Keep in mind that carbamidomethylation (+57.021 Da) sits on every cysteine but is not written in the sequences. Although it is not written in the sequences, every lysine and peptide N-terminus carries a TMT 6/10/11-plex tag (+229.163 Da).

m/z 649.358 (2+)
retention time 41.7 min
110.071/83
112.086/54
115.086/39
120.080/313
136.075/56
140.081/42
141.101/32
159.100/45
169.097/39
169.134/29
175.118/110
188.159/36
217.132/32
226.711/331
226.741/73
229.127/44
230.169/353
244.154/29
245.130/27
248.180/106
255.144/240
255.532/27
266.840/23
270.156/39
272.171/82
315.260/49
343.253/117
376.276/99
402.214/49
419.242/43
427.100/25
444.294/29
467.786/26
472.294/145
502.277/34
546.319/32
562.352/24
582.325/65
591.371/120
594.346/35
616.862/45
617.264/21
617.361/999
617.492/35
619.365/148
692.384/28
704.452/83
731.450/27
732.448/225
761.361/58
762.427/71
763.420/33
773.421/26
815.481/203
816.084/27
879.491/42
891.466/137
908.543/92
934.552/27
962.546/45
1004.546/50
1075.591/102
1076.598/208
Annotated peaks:
- y1, 175.118
- y2, 272.171
- y3, 419.242
- b1, 343.253
- b2, 472.294
- b3, 619.365
- b4, 732.448
- b5, 879.491
- y2-17, 255.144
- y3-17, 402.214
- y4-64, 502.277
- y6-64, 762.427
- y7-64, 891.466
- b5-64, 815.481
- b6-64, 962.546
- a1, 315.260
- a2, 444.294
- a3, 591.371
- a4, 704.452
- prec-64^2, 617.361
- imm(R-17), 112.086
- imm(F), 120.080
- intact tag, 230.169
- y6-64+i, 763.420
Call: LEFLM(+15.99)FPR
Probability correct: 85%
Could also be: IEFLM(+15.99)FPR, 15%
Modified residues: oxidation on M5
Elemental formula: C59[13C]4H97N12[15N]O14S
Calculated monoisotopic mass: 1296.7103 Da
Share of listed intensity explained: 63%
Bonds covered: 7 of 7

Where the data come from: Sample from Arabidopsis thaliana. Recorded for this sample: material: whole seedlings. The digestion used trypsin. Recorded with HCD fragmentation (instrument: Q Exactive).